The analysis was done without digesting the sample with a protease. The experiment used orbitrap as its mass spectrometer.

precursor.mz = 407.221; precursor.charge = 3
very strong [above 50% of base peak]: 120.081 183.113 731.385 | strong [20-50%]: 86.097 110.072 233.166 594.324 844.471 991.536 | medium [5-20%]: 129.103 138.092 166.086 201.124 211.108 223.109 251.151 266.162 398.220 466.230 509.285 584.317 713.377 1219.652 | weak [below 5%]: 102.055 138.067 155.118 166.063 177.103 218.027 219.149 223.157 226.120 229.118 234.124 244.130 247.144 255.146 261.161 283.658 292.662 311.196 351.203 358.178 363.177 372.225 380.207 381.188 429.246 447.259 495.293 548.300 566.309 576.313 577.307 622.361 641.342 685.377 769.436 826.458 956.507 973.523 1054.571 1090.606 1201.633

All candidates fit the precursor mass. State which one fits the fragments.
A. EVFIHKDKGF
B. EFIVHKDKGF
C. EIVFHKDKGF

Option A, EVFIHKDKGF. Match counts for b and y ions: 11 for A, 8 for B and 8 for C.

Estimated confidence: confident
Fragment annotation: y6 = 731.385 | F immonium = 120.081 | y8 = 991.536 | y7 = 844.471 | FI-28 internal = 233.166 | y5 = 594.324 | L/I immonium = 86.097 | H immonium = 110.072 | parent = 1219.652 | a2 = 201.124 | y1 = 166.086 | y4 = 466.230 | FIH internal = 398.220 | HK internal = 266.162 | IH internal = 251.151 | y2 = 223.109 | HKDK internal = 509.285 | y6-18 = 713.377 | b2-18 = 211.108 | b9 = 1054.571 | y3 = 351.203 | a1 = 102.055 | y7-18 = 826.458 | FI internal = 261.161 | KDK internal = 372.225 | HKD internal = 381.188 | y8-18 = 973.523 | KD internal = 244.130 | VF-28 internal = 219.149 | b3-18 = 358.178 | IH-28 internal = 223.157 | y9 = 1090.606 | KDKG internal = 429.246 | VF internal = 247.144 | b2 = 229.118 | y5-18 = 576.313